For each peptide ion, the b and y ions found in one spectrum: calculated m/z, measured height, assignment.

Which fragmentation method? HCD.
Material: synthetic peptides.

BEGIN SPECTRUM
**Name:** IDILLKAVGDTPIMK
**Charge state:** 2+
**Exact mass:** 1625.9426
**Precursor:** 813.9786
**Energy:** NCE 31
n|m/z|I|Ion
1|342.20|999|b3
2|931.49|999|y9
3|455.29|764|b4
4|1059.59|646|y10
5|488.29|470|y4
6|589.34|470|y5
7|761.39|470|y7
8|860.45|411|y8
9|1172.67|411|y11
10|278.15|353|y2
11|767.50|294|b7
12|147.11|235|y1
13|568.37|235|b5
14|699.92|235|y13++
15|866.57|235|b8
16|229.12|176|b2
17|1139.67|176|b11
18|643.38|118|y12++
19|530.30|59|y10++
20|704.36|59|y6
21|1038.62|59|b10
END SPECTRUM

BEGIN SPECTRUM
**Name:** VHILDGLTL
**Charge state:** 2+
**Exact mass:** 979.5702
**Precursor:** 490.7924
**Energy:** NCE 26
n|m/z|I|Ion
1|748.44|999|b7
2|233.15|729|y2
3|132.10|470|y1
4|635.35|410|b6
5|849.48|360|b8
6|425.25|220|b8++
7|237.13|180|b2
8|350.22|150|b3
9|578.33|100|b5
10|463.30|70|b4
11|374.72|20|b7++
END SPECTRUM

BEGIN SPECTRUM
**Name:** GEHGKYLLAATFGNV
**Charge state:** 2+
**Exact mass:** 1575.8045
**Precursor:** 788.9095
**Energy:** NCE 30
n|m/z|I|Ion
1|898.48|999|b8
2|1040.55|986|b10
3|969.52|922|b9
4|232.13|679|y2
5|785.39|679|b7
6|1141.60|602|b11
7|571.30|577|b11++
8|730.37|500|b14++
9|436.22|474|y4
10|324.13|448|b3
11|520.78|423|b10++
12|289.15|384|y3
13|537.27|295|y5
14|672.31|295|b6
15|673.35|295|b13++
16|485.26|230|b9++
17|1345.69|230|b13
18|509.25|218|b5
19|644.84|192|b12++
20|381.15|179|b4
21|1288.67|154|b12
22|608.30|141|y6
23|695.88|141|y13++
24|449.74|102|b8++
25|1253.69|77|y12
26|118.09|51|y1
END SPECTRUM

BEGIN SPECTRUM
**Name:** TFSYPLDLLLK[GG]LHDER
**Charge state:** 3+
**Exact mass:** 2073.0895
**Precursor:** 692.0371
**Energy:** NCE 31
n|m/z|I|Ion
1|788.45|999|y12++
2|913.49|420|y14++
3|249.12|300|b2
4|304.16|230|y2
5|669.33|170|y5
6|911.47|170|y6
7|1024.55|170|y7
8|869.98|160|y13++
9|336.16|140|b3
10|556.25|130|y4
11|683.38|110|y10++
12|1137.64|90|y8
13|419.19|70|y3
14|739.92|70|y11++
15|175.12|60|y1
16|625.86|60|y9++
17|1250.72|50|y9
18|1365.75|50|y10
19|569.32|40|y8++
20|512.78|20|y7++
21|987.03|20|y15++
22|1478.83|20|y11
23|1575.89|20|y12
END SPECTRUM

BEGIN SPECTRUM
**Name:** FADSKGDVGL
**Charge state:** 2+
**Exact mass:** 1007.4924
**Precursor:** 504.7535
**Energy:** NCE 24
n|m/z|I|Ion
1|790.39|999|y8
2|219.11|440|b2
3|861.43|330|y9
4|820.38|310|b8
5|189.12|280|y2
6|877.41|220|b9
7|132.10|130|y1
8|675.37|130|y7
9|334.14|70|b3
10|721.32|60|b7
11|439.21|50|b9++
12|588.34|30|y6
13|288.19|20|y3
14|410.70|20|b8++
15|421.17|20|b4
16|549.27|20|b5
17|431.22|10|y9++
END SPECTRUM

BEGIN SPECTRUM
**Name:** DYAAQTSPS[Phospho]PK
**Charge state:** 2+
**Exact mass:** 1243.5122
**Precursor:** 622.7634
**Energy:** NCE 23
n|m/z|I|Ion
1|350.13|999|b3
2|895.39|959|y8
3|966.43|949|y9
4|279.10|849|b2
5|696.30|739|y6
6|595.25|440|y5
7|421.17|430|b4
8|508.22|320|y4
9|483.72|260|y9++
10|824.35|260|y7
11|549.23|170|b5
12|650.28|130|b6
13|412.68|120|y7++
14|244.17|80|y2
15|448.20|60|y8++
16|737.31|40|b7
17|147.11|30|y1
END SPECTRUM